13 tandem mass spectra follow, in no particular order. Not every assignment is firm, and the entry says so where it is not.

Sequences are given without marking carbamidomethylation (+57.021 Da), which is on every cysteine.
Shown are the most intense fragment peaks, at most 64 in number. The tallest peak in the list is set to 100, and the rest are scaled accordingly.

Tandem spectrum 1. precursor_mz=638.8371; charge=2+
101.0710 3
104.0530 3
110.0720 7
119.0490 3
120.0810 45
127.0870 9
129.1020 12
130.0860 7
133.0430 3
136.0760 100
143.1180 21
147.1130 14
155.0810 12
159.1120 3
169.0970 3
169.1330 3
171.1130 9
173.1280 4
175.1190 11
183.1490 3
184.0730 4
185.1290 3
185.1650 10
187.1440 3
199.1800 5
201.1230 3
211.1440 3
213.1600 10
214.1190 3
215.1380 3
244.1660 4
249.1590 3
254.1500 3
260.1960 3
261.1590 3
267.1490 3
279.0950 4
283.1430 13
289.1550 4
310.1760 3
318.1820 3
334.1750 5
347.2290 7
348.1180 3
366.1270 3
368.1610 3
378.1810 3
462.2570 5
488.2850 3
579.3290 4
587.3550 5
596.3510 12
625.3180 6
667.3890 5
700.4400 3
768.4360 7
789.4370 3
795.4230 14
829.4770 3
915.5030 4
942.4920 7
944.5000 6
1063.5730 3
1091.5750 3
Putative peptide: GLYFGLYDSIK with an M+1 precursor (prob. 90%)
Modifications: none; Calculated monoisotopic mass: 1274.6547 Da; Matched intensity: 57%; Backbone bonds with an ion: 8 of 10
Ions assigned:
y1: 147.11
y2: 260.20
y3: 347.23
y4: 462.26
y5: 625.32
y7: 795.42
y8: 942.49
b2: 171.11
b3: 334.18
y1-H2O: 129.10
y1-NH3: 130.09
a2: 143.12
int SI-CO: 173.13
int SI: 201.12
int YD: 279.10
int FGL: 318.18
int YDS-H2O: 348.12
int YDS: 366.13
int YFG: 368.16
F immonium: 120.08
Y immonium: 136.08

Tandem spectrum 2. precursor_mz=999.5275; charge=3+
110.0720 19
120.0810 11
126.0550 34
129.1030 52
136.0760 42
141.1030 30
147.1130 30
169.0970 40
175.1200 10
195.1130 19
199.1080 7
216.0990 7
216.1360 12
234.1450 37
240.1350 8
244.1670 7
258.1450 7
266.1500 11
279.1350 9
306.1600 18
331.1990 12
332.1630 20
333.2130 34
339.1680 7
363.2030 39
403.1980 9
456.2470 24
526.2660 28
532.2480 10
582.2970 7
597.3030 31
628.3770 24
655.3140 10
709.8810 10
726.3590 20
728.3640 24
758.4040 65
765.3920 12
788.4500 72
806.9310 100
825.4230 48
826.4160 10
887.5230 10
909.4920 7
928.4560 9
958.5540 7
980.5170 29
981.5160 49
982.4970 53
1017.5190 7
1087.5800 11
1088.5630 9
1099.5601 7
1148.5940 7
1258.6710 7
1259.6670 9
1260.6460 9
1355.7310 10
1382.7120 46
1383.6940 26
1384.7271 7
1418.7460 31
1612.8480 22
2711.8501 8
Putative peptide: KSPAPPPAYAPAYAPPPAYEAVPTSAVVSK with an M+2 precursor (prob. 90%)
Modifications: none; Calculated monoisotopic mass: 2993.5539 Da; Matched intensity: 66%; Backbone bonds with an ion: 14 of 29
Ions assigned:
y1: 147.11
y2: 234.15
y3: 333.21
y8: 788.45
y9: 887.52
y10: 958.55
y11: 1087.58
y14: 1418.75
y14²⁺: 709.88
y15²⁺: 758.40
y16: 1612.85
y16²⁺: 806.93
b2: 216.14
b9: 909.49
b10: 980.52
b12: 1148.59
b14: 1382.71
y1-H2O: 129.10
b2-NH3: 199.11
int PA-CO: 141.10
int PA: 169.10
int PP: 195.11
int APA: 240.14
int SAV: 258.15
int PAP: 266.15
int PAPP: 363.20
int PAYA: 403.20
int PTSAV: 456.25
int PPPAY: 526.27
int PPPAYA: 597.30
Y immonium: 136.08
b10 13C: 981.52

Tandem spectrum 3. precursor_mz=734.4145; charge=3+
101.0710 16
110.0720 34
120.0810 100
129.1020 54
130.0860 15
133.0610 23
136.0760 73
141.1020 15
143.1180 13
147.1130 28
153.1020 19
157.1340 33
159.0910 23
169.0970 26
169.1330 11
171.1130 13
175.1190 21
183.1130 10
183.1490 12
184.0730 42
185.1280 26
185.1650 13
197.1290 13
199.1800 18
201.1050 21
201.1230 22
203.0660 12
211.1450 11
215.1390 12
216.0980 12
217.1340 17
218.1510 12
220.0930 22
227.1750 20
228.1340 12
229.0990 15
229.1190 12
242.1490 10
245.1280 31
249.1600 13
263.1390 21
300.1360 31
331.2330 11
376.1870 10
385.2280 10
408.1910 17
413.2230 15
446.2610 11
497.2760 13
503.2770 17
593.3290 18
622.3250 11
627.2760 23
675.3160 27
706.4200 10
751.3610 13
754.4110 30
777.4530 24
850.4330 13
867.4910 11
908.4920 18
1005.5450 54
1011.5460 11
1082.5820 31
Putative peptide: KLEQSPALSGAIPMAIFDIAK with an M+1 precursor (prob. 90%)
Modifications: none; Calculated monoisotopic mass: 2199.1973 Da; Matched intensity: 45%; Backbone bonds with an ion: 13 of 20
Ions assigned:
y1: 147.11
y2: 218.15
y3: 331.23
y4: 446.26
y5: 593.33
y6: 706.42
y7: 777.45
y8: 908.49
y9: 1005.55
y9²⁺: 503.28
b7: 754.41
b8: 867.49
b10: 1011.55
b11: 1082.58
y1-H2O: 129.10
y1-NH3: 130.09
y2-NH3: 201.12
b10-H2O²⁺: 497.28
int SGA: 216.10
int GAI: 242.15
int PMA: 300.14
int IFD: 376.19
int AIPM: 413.22
int PMAIFD: 675.32
Q immonium: 101.07
F immonium: 120.08

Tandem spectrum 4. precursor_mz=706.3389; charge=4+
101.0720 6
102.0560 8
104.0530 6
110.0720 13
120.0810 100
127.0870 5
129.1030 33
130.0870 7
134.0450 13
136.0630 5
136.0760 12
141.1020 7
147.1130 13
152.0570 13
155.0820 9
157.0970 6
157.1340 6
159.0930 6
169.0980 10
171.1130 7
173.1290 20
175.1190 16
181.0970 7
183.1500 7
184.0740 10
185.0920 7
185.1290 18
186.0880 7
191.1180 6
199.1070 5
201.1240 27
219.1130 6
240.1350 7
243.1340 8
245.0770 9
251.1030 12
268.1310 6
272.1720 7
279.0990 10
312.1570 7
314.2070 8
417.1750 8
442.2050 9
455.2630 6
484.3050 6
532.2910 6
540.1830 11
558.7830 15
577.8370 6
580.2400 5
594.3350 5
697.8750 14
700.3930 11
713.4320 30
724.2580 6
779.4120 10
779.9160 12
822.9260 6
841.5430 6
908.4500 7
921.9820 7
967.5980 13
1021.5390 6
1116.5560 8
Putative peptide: RS(ph)TDPSPASPTSPSWSTPTLPYRPR with an M+1 precursor (prob. 50%) or RST(ph)DPSPASPTSPSWSTPTLPYRPR with an M+1 precursor (prob. 30%) or RSTDPS(ph)PASPTSPSWSTPTLPYRPR with an M+1 precursor (prob. 5%)
The site of the modification is ambiguous.
Ions assigned (best match):
y1: 175.12
y2: 272.17
y10²⁺: 594.34
y13²⁺: 779.41
y14²⁺: 822.93
y16²⁺: 921.98
b4: 540.18
b6: 724.26
b4-H3PO4: 442.21
b11-H2O²⁺: 580.24
Y immonium: 136.08
W immonium: 159.09
y13²⁺ 13C: 779.92

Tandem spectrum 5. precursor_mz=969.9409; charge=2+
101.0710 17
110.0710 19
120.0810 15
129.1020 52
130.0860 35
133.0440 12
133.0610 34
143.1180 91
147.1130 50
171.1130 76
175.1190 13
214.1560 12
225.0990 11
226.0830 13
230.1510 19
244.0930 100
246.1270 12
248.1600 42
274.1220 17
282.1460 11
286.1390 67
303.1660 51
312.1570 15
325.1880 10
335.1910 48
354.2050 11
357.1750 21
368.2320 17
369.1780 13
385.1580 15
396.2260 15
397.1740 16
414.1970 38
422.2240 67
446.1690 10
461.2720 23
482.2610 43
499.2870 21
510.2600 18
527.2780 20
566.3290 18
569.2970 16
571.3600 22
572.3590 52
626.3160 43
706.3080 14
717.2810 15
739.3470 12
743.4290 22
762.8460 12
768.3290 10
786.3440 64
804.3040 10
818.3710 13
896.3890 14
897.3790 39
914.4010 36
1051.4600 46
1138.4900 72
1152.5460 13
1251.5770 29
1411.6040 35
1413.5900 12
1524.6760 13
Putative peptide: GLDQLCLSHQCGFSSTK with an M+1 precursor (prob. 99%)
Modifications: only the fixed ones; Calculated monoisotopic mass: 1936.8771 Da; Matched intensity: 74%; Backbone bonds with an ion: 15 of 16
Ions assigned:
y1: 147.11
y2: 248.16
y3: 335.19
y4: 422.22
y5: 569.30
y6: 626.32
y7: 786.34
y8: 914.40
y9: 1051.46
y10: 1138.49
y11: 1251.58
y12: 1411.60
y12²⁺: 706.31
y13: 1524.68
y13²⁺: 762.85
b2: 171.11
b3: 286.14
b4: 414.20
b5: 527.28
b10: 1152.55
b16²⁺: 896.39
y1-H2O: 129.10
y1-NH3: 130.09
y2-H2O: 230.15
y7-H2O: 768.33
y8-NH3: 897.38
y14-NH3²⁺: 818.37
b4-NH3: 397.17
b5-NH3: 510.26
a2: 143.12
a5: 499.29
int SH: 225.10
int DQ: 244.09
int LC-CO: 246.13
int LC: 274.12
int LDQ: 357.18
Q immonium: 101.07
H immonium: 110.07
F immonium: 120.08
C(cam) immonium: 133.04

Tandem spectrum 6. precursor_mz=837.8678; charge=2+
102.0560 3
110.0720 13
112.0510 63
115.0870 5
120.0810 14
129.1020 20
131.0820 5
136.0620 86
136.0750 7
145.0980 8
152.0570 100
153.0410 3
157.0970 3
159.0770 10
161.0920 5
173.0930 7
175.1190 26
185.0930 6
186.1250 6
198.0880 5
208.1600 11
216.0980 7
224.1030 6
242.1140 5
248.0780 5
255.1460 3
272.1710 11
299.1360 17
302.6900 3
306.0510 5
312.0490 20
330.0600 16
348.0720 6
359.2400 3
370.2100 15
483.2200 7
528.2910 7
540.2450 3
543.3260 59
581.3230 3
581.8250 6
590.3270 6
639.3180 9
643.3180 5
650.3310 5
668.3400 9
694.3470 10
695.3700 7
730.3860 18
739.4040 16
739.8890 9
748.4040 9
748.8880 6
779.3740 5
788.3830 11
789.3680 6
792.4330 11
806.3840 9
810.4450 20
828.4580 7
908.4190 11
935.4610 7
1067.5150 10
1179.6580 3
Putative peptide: TGGT(ph)PSGKPST(ph)PSALR with an M+1 precursor (prob. 70%) or TGGT(ph)PSGKPS(ph)TPSALR with an M+1 precursor (prob. 20%)
The site of the modification is ambiguous.
Ions assigned (best match):
y1: 175.12
y3: 359.24
y5: 543.33
y8: 908.42
y12²⁺: 639.32
b2: 159.08
b3: 216.10
y8-H3PO4: 810.45
y12-H3PO4: 1179.66
y12-H3PO4²⁺: 590.33
b3-H2O: 198.09
b4-H3PO4: 299.14
b6-H3PO4: 483.22
b7-H3PO4: 540.25
b8-H3PO4: 668.34
a2: 131.08
precursor-H3PO4²⁺: 788.38
int PSG-H2O: 224.10
int PSG: 242.11
int PSGK: 370.21

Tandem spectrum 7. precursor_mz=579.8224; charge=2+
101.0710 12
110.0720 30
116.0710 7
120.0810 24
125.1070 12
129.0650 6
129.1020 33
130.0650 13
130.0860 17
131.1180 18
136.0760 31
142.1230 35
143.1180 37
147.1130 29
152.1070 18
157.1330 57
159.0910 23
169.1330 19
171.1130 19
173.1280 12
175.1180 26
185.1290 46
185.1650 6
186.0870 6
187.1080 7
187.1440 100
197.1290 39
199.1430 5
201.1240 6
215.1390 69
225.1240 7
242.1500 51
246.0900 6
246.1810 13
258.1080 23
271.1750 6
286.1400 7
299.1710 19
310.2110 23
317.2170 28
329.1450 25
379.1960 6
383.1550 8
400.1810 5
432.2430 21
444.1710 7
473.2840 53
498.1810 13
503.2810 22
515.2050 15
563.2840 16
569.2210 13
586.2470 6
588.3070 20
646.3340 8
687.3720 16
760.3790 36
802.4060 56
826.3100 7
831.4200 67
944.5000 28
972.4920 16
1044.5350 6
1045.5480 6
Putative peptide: LTIANE(me)ADAVK (prob. 90%)
Modifications: methylation on E6; Calculated monoisotopic mass: 1157.6292 Da; Matched intensity: 44%; Backbone bonds with an ion: 10 of 10
Ions assigned:
y1: 147.11
y2: 246.18
y3: 317.22
y4: 432.24
y5: 503.28
y6: 646.33
y7: 760.38
y8: 831.42
y9: 944.50
y10: 1045.55
b2: 215.14
y1-H2O: 129.10
y1-NH3: 130.09
b2-H2O: 197.13
b3-H2O: 310.21
a2: 187.14
int ADA: 258.11
int DAV: 286.14
int IAN: 299.17
int ANE(me): 329.15
int ANE(me)A: 400.18
int NE(me)AD: 444.17

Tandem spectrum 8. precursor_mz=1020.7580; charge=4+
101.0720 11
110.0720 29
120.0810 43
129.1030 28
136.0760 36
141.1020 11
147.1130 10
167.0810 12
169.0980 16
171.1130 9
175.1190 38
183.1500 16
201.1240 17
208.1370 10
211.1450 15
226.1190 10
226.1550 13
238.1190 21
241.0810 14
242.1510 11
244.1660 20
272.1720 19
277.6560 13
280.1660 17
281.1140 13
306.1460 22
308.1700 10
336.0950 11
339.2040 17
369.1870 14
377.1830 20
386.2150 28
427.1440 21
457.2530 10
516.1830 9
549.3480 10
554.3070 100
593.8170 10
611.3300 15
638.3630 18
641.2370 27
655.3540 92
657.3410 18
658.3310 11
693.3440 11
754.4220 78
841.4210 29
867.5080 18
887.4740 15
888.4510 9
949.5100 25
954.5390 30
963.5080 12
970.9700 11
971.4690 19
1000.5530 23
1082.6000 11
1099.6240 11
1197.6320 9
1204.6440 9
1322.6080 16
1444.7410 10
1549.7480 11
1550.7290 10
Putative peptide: KPATMSTLGIVEDTPASPTLGP(ox)S(ph)YLQEDGASLVTPAPNR with an M+2 precursor (prob. 15%) or KPATMSTLGIVEDTPASP(ox)TLGPS(ph)YLQEDGASLVTPAPNR with an M+2 precursor (prob. 15%) or KPATMSTLGIVEDTP(ox)ASPTLGPS(ph)YLQEDGASLVTPAPNR with an M+2 precursor (prob. 15%) or KPATM(ox)S(ph)TLGIVEDTPASPTLGPSYLQEDGASLVTPAPNR with an M+2 precursor (prob. 15%)
The site of the modification is ambiguous.
Ions assigned (best match):
y1: 175.12
y3: 386.22
y4: 457.25
y5: 554.31
y5²⁺: 277.66
y6: 655.35
y7: 754.42
y8: 867.51
y9: 954.54
y11: 1082.60
y12: 1197.63
b2: 226.16
b9: 887.47
b10: 1000.55
b11: 1099.62
b14: 1444.74
y3-NH3: 369.19
b3-NH3: 280.17
int PA-CO: 141.10
int PA: 169.10
int LG: 171.11
int SL: 201.12
int LQ: 242.15
Q immonium: 101.07
Y immonium: 136.08

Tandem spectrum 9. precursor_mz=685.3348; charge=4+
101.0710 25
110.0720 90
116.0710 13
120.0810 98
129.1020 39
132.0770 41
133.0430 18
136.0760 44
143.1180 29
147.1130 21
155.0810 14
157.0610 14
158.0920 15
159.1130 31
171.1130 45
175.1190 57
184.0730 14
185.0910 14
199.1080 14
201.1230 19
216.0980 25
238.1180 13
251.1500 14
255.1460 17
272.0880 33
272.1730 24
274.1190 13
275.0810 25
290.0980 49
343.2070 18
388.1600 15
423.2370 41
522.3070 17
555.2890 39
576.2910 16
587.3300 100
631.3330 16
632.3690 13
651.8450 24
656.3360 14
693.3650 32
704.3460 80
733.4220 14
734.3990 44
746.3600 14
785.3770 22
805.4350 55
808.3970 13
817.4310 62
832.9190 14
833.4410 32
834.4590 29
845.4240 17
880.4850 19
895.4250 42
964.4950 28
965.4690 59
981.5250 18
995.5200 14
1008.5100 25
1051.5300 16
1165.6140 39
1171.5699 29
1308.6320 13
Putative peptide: SVRPDETSQTN(deam)VLHYLSDGNVTFR with an M+2 precursor (prob. 60%) or SVRPDETSQTNVLHYLSDGNVTFR with an M+3 precursor (prob. 15%) or SVRPDETSQ(deam)TNVLHYLSDGNVTFR with an M+2 precursor (prob. 10%)
Deamidation and a 13C precursor both add about 1 Da.
Ions assigned (best match):
y1: 175.12
y3: 423.24
y4: 522.31
y6: 693.37
y7: 808.40
y8: 895.43
y9: 1008.51
y10: 1171.57
y11: 1308.63
b3: 343.21
b5: 555.29
b7: 785.38
y1-NH3: 158.09
a2: 159.11
Q immonium: 101.07
H immonium: 110.07
F immonium: 120.08
Y immonium: 136.08

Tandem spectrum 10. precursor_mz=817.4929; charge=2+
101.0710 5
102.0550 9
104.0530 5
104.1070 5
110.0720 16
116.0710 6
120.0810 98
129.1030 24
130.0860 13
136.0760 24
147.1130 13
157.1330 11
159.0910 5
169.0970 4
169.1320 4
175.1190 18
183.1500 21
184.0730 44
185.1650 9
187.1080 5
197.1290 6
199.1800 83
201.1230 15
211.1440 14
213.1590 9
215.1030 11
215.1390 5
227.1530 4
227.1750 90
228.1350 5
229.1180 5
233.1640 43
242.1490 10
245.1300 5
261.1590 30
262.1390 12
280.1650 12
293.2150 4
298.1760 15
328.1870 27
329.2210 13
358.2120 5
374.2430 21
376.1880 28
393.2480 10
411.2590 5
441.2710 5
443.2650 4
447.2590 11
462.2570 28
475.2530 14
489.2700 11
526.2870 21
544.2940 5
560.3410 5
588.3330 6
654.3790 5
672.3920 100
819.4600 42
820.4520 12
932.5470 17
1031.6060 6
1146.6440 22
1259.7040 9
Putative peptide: ILFLDVLFPLSLDK with an M+1 precursor (prob. 99%)
Modifications: none; Calculated monoisotopic mass: 1631.9538 Da; Matched intensity: 78%; Backbone bonds with an ion: 10 of 13
Ions assigned:
y1: 147.11
y2: 262.14
y4: 462.26
y6: 672.39
y7: 819.46
y8: 932.55
y9: 1031.61
y10: 1146.64
y11: 1259.70
b2: 227.18
b3: 374.24
y1-H2O: 129.10
y1-NH3: 130.09
y6-H2O: 654.38
a2: 199.18
int PL-CO: 183.15
int VL-CO: 185.17
int DV-CO: 187.11
int LS: 201.12
int PL: 211.14
int VL: 213.16
int DV: 215.10
int LD: 229.12
int LF-CO: 233.16
int FP: 245.13
int LF: 261.16
int PLS-H2O: 280.17
int PLS: 298.18
int LDV: 328.19
int LFP: 358.21
int FLD: 376.19
int PLSL: 411.26
int LDVL: 441.27
int FLDV: 475.25
int LFLD: 489.27
int PLSLD: 526.29
F immonium: 120.08

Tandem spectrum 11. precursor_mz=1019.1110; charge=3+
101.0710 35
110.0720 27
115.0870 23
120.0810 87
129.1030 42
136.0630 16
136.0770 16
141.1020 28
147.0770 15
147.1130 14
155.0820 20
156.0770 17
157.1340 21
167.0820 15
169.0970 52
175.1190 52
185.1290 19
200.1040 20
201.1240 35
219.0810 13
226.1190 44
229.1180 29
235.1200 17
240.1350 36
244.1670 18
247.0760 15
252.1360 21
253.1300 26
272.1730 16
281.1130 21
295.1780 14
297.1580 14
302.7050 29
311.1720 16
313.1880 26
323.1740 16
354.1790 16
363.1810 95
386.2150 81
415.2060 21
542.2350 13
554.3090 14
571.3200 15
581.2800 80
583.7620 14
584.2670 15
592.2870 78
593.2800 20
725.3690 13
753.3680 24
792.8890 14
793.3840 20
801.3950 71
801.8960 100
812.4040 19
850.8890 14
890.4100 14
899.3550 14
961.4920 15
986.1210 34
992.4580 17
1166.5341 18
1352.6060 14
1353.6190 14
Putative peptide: GGSGRPS(ph)PPNGYSAPYMNGGGRPSPPDGMR with an M+2 precursor (prob. 25%) or GGSGRPS(ph)PPNGYSAPYMN(deam)GGGRPSPPDGMR with an M+1 precursor (prob. 20%) or GGSGRPS(ph)PPN(deam)GYSAPYMNGGGRPSPPDGMR with an M+1 precursor (prob. 10%)
Deamidation and a 13C precursor both add about 1 Da.
Ions assigned (best match):
y1: 175.12
y3: 363.18
y12²⁺: 592.29
b5: 415.21
y12-NH3: 1166.53
y12-NH3²⁺: 583.76
b7-H3PO4: 581.28
Y immonium: 136.08
y12-NH3²⁺ 13C: 584.27

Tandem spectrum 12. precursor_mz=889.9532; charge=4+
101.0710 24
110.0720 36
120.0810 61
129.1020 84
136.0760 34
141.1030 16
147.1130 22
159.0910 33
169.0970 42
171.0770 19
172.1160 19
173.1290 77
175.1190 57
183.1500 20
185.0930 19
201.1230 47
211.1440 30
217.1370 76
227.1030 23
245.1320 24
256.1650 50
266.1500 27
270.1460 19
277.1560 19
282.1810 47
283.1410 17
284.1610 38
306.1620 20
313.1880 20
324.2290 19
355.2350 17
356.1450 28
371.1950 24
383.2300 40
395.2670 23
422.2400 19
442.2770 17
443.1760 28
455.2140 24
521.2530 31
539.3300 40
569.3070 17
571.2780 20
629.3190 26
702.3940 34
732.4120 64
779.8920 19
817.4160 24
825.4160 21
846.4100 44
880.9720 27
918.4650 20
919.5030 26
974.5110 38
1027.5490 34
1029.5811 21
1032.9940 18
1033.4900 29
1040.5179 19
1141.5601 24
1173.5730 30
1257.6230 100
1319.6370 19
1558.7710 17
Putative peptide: SLSTPEEVAAESTAQPSVVISTIPADKPIDQSMR with an M+2 precursor (prob. 85%)
Modifications: none; Calculated monoisotopic mass: 3553.7822 Da; Matched intensity: 39%; Backbone bonds with an ion: 9 of 33
Ions assigned:
y1: 175.12
y2: 306.16
y4: 521.25
y7: 846.41
y8: 974.51
y11: 1257.62
y11²⁺: 629.32
y14: 1558.77
y14²⁺: 779.89
y19²⁺: 1027.55
b2: 201.12
b3-H2O: 270.15
b4-H2O: 371.20
a2: 173.13
int PSV-H2O: 266.15
int IPA: 282.18
int PSV: 284.16
int PEE: 356.15
int PSVV: 383.23
int PEEV: 455.21
Q immonium: 101.07

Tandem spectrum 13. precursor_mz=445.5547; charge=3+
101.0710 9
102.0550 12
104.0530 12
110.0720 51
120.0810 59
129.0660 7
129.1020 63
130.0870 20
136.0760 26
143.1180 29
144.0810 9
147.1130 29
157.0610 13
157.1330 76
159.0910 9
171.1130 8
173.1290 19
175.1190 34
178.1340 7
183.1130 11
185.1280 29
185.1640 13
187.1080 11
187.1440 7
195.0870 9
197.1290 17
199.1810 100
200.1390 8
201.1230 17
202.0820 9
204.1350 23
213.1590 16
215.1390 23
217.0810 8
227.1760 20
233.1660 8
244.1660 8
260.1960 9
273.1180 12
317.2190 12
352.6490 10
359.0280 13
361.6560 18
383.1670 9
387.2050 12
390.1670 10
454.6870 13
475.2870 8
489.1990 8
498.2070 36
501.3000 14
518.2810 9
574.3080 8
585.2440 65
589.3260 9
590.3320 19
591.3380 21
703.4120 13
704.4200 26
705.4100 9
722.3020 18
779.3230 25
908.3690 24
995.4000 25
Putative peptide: no confident match

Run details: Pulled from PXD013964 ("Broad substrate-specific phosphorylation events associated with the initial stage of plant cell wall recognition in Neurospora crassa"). The sample comes from Neurospora crassa. The proteins had been digested by trypsin. Source instrument: Q Exactive.